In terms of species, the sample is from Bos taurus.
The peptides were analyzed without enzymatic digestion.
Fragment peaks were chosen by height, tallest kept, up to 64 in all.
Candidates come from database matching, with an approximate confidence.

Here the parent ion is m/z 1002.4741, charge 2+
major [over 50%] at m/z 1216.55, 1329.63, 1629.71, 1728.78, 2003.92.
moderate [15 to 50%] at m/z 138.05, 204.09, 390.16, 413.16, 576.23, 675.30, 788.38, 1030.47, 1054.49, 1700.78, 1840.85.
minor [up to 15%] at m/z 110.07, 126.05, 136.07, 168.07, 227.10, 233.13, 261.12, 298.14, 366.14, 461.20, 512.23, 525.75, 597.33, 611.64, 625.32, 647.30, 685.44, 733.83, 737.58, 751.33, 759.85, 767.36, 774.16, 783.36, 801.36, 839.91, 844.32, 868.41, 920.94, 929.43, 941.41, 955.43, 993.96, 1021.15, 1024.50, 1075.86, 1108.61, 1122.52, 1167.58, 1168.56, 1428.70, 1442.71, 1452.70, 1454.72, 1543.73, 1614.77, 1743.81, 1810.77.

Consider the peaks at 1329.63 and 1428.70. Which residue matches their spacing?
Difference 99.07, in line with valine (V) (residue mass 99.07).

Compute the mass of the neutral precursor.
Result 2002.934 Da; calc: (m/z − 1.00728) × 2.

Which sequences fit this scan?
YPEADVIWTSSDHQVLSG
Match confidence: 99%

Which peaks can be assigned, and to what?
- 110.07: imm H
- 136.07: imm Y
- 227.10: internal PE
- 233.13: a2
- 261.12: b2
- 298.14: internal PEA
- 390.16: b3
- 413.16: internal PEAD
- 461.20: b4
- 512.23: internal PEADV
- 576.23: b5
- 625.32: internal PEADVI
- 647.30: a6
- 675.30: b6
- 751.33: b13^2
- 788.38: b7
- 920.94: y17^2
- 929.43: y9
- 993.96: p-17^2
- 1030.47: y10
- 1216.55: y11
- 1329.63: y12
- 1428.70: y13
- 1543.73: y14
- 1614.77: y15
- 1629.71: b14
- 1700.78: a15
- 1728.78: b15
- 1743.81: y16
- 1840.85: y17
- 2003.92: p

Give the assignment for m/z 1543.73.
m/z 1543.73 is assigned as y14, that is, the last 14 residues (DVIWTSSDHQVLSG), charge 1+.

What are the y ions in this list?
y9, y10, y11, y12, y13, y14, y15, y16 and y17.